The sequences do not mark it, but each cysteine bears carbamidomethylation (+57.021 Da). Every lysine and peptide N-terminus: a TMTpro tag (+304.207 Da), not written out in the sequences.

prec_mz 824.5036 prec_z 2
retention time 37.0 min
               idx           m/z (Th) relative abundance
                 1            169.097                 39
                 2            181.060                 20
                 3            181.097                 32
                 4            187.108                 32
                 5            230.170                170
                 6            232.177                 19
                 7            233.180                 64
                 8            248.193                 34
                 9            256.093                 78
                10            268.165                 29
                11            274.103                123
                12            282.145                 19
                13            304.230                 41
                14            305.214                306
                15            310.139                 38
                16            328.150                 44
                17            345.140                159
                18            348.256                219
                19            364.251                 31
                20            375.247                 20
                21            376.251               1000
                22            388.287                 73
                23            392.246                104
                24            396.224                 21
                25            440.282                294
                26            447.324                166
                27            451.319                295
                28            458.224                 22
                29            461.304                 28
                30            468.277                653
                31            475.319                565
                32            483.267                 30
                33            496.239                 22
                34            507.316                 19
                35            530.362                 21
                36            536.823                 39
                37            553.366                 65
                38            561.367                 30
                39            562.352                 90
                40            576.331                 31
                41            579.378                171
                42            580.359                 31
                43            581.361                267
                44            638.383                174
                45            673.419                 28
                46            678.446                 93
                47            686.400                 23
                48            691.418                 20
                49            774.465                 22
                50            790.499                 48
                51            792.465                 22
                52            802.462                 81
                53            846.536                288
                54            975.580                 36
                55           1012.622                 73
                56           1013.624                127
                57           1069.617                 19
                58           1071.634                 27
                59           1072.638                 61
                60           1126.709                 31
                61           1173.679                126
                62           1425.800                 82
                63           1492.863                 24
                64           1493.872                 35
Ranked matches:
  AVPTEPAVQK (confident, 99%)
Modifications: only the fixed ones; Chemical formula: C62[13C]14H128N14[15N]4O21; Mass error: +4.5 ppm; Taxon: Rattus norvegicus
Labelled peaks: 376.251 is b1 | 475.319 is b2 | 305.214 is intact tag | 451.319 is y1 | 846.536 is y5 | 348.256 is a1 | 579.378 is y2 | 447.324 is a2 | 1173.679 is y8 | 678.446 is y3 | 562.352 is y2-NH3 | 802.462 is b5 | 328.150 is internal PTE | 169.097 is internal PA | 310.139 is internal PTE-H2O | 975.580 is y6 | 561.367 is y2-H2O | 268.165 is internal PAV | 673.419 is b4 | 496.239 is internal PTEPA | 774.465 is a5 | 396.224 is internal PAVQ | 1069.617 is b8

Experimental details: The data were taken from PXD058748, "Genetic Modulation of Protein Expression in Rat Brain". The sample was sourced from Rattus norvegicus. Protein cleavage by trypsin. Fragmentation: HCD; instrument: Orbitrap Fusion.